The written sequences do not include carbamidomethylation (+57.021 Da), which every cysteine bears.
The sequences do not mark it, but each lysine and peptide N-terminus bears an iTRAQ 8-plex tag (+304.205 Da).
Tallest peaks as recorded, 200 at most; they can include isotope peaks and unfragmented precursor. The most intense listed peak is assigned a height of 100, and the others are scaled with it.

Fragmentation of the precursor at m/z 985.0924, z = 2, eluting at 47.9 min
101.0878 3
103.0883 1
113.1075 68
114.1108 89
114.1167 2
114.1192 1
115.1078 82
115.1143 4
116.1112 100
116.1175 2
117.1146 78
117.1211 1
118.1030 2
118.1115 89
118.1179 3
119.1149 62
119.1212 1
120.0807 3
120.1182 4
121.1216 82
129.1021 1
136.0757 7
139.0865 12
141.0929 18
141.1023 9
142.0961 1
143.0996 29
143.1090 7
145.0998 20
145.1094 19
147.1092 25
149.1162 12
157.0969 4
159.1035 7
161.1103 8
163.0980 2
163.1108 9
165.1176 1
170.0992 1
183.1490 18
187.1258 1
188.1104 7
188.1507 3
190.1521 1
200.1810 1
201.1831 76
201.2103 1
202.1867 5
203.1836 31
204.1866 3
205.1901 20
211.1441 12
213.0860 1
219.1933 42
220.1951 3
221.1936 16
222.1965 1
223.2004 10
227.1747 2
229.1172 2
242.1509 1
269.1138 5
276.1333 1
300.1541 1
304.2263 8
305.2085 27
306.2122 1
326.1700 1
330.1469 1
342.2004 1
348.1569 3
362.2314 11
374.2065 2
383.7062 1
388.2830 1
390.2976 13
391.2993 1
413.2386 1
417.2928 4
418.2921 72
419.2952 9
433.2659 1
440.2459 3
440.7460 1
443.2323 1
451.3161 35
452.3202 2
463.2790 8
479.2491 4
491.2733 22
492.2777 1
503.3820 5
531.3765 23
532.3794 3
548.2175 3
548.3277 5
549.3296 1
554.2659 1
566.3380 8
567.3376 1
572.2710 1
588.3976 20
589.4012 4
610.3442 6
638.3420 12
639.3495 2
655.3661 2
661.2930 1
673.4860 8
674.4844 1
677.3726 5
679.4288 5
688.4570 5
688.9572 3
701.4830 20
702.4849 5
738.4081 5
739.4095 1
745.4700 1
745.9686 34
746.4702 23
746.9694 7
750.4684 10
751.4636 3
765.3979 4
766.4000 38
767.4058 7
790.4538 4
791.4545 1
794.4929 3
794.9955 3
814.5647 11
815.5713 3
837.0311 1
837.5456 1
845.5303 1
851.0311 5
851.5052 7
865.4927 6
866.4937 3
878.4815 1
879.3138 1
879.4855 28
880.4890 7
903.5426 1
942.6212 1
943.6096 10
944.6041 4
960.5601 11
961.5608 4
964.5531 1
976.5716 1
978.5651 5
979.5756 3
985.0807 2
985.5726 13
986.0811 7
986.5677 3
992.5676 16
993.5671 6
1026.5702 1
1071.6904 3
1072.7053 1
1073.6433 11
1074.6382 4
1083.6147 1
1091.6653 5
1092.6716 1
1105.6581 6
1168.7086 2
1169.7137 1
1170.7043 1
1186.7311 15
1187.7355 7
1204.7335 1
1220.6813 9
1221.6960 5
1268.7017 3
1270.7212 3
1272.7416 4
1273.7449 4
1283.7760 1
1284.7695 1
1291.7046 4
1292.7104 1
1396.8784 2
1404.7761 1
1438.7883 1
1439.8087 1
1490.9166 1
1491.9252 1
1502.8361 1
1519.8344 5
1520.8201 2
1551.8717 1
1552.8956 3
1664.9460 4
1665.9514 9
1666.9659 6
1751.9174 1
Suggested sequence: LLGLLEKDPIYS [0.99]
Elemental formula: C78[13C]14H153N19[15N]2O25 | Error: -2.8 ppm | Bonds covered: 10 of 11 | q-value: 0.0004
Fragment assignments: y2 269.1138, y4 479.2491, y6 1026.5702, y8 1268.7017, y10 1438.7883, y11 1551.8717, b1 418.2921, b2 531.3765, b3 588.3976, b4 701.4830, b5 814.5647, b6 943.6096, b7 2+ 688.4570, b8 1490.9166, b8 2+ 745.9686, b9 2+ 794.4929, b10 2+ 851.0311, a1 390.2976, a2 503.3820, a4 673.4860, p-NH3 2+ 976.5716, internal-DPI 326.1700, internal-PIY 374.2065, internal-GLLE 413.2386, internal-EKD 677.3726, internal-LEKD 790.4538, imm Y 136.0757, tag ion 305.2085, tag reporter 113.1075, tag reporter 114.1108, tag reporter 114.1167, tag reporter 114.1192, tag reporter 115.1078, tag reporter 115.1143, tag reporter 116.1112, tag reporter 116.1175, tag reporter 117.1146, tag reporter 117.1211, tag reporter 118.1030, tag reporter 118.1115, tag reporter 118.1179, tag reporter 119.1149, tag reporter 119.1212, tag reporter 120.1182, tag reporter 121.1216, tag ion M+1 306.2122, a1 M+1 391.2993, b1 M+1 419.2952, b2 M+1 532.3794, b3 M+1 589.4012, a4 M+1 674.4844, b7 2+ M+1 688.9572, b4 M+1 702.4849, b8 2+ M+1 746.4702, b8 2+ M+2 746.9694, internal-LEKD M+1 791.4545, b9 2+ M+1 794.9955, b5 M+1 815.5713, b8 M+1 1491.9252

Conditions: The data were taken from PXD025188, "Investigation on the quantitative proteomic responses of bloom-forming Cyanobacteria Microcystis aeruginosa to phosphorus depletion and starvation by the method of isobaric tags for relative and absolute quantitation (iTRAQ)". The origin of the sample is Microcystis aeruginosa. Sample conditions: strain: FACHB-905; material: cells; medium: BG-11 with varied phosphorus; time: 7 days; mixed conditions: phosphorus 5.4 mg/L (2 replicates), 0.054 mg/L (3 replicates), 0 mg/L (3 replicates); fraction: SCX fraction 5. enzyme=trypsin. Fragment spectra were generated by HCD and measured on Q Exactive HF.